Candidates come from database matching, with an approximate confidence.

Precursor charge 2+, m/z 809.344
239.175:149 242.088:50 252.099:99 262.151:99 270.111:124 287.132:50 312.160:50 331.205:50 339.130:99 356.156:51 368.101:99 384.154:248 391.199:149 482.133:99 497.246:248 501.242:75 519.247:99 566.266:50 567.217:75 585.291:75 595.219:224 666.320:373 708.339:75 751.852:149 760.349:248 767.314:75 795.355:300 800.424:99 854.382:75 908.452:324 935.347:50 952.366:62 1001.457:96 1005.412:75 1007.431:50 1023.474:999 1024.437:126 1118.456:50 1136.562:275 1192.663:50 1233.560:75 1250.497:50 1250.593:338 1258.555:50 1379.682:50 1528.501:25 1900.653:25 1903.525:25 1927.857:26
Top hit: S[Phospho]AENIDLEFQESR
Match confidence: firm
Not ruled out: none in contention
PTMs: phosphorylation on S1 | Monoisotopic mass: 1616.6719 Da | Neutral mass: 1616.673 Da | Order not shown by the fragments: S1-A2, S12-R13
Peak assignments: [(262.151, "y2"), (391.199, "y3"), (519.247, "y4"), (666.320, "y5"), (795.355, "y6"), (908.452, "y7"), (1023.474, "y8"), (1136.562, "y9"), (1250.593, "y10"), (1379.682, "y11"), (482.133, "b4"), (595.219, "b5"), (952.366, "b8"), (501.242, "y4-H2O"), (1233.560, "y10-NH3"), (270.111, "b3-H3PO4"), (384.154, "b4-H3PO4"), (497.246, "b5-H3PO4"), (854.382, "b8-H3PO4"), (935.347, "b8-NH3"), (1001.457, "b9-H3PO4"), (1258.555, "b11-H3PO4"), (567.217, "a5"), (760.349, "precursor-H3PO4(2+)")]

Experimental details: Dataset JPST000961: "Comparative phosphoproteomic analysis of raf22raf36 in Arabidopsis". Organism of origin: Arabidopsis thaliana. Digestion enzyme: trypsin. For these measurements the instrument was TripleTOF 5600.